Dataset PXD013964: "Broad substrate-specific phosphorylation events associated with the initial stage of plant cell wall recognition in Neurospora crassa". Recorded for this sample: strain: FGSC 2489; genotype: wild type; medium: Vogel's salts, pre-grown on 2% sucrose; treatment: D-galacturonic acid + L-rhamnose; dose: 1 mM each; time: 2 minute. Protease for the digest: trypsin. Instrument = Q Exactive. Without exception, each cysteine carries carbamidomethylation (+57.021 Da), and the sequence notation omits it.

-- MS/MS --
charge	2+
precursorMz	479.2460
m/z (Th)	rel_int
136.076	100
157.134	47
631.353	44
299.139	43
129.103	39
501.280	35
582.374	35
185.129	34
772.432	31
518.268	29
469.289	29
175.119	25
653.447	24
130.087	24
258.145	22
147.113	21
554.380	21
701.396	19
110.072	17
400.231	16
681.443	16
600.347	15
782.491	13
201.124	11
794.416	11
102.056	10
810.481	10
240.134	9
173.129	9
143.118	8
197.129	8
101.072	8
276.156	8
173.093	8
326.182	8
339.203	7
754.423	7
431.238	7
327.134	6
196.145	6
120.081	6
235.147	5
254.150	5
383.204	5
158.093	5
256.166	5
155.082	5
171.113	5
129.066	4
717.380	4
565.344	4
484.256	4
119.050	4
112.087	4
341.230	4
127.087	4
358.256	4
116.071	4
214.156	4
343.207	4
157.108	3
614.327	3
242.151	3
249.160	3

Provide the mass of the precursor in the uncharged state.
Multiplying (m/z − 1.00728) by 2 gives a neutral mass of 956.477 Da.

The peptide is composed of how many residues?
8 residues in total.

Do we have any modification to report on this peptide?
None.

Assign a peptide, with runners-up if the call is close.
YYLSGQAR
Probability correct: 90%

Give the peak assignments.
imm(Y) = 136.076 | y6 = 631.353 | a2 = 299.139 | y5 = 518.268 | y1 = 175.119 | int. LSG = 258.145 | y7 = 794.416 | int. LSG-H2O = 240.134 | imm(Q) = 101.072 | y4 = 431.238 | b2 = 327.134 | y1-NH3 = 158.093 | imm(R-NH3) = 112.087 | y1-H2O = 157.108 | y6-NH3 = 614.327

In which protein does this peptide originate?
Vacuolar protein sorting-associated protein 35 (NCU06284, Q7SAE6), residues 149 to 156.

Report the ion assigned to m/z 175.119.
The ion observed at m/z 175.119 is y1. It represents the last residue (R), charge 1+.

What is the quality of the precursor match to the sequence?
The calculated m/z is 479.2431, so the error is +6.1 ppm.

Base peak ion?
m/z 136.076: imm(Y), the immonium ion of tyrosine.